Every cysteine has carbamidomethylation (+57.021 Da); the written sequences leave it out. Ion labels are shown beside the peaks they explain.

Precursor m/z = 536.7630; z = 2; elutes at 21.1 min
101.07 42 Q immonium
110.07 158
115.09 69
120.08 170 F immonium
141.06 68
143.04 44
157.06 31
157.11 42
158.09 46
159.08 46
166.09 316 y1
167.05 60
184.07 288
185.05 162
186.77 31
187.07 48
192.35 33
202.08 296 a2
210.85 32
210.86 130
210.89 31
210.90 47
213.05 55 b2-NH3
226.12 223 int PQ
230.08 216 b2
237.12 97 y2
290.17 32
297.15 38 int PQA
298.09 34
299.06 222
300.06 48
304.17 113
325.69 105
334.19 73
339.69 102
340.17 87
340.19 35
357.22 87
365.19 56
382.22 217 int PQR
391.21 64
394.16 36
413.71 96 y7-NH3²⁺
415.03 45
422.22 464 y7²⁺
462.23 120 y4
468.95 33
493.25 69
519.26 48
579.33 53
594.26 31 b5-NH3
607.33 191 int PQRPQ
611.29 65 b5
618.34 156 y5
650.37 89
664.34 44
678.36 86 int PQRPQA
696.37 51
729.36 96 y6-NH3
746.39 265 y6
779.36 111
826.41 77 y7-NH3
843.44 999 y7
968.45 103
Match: NDPQRPQAF
Confidence: 99%
Explained intensity: 58% | Backbone bonds with an ion: 6 of 8 | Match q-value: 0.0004 | Neutral mass: 1071.511 Da | Order not shown by the fragments: N1-D2, P6-Q7

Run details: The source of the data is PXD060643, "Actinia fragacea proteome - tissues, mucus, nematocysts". The specimen is from Actinia fragacea. Proteolysis: trypsin. Spectra from Q Exactive HF.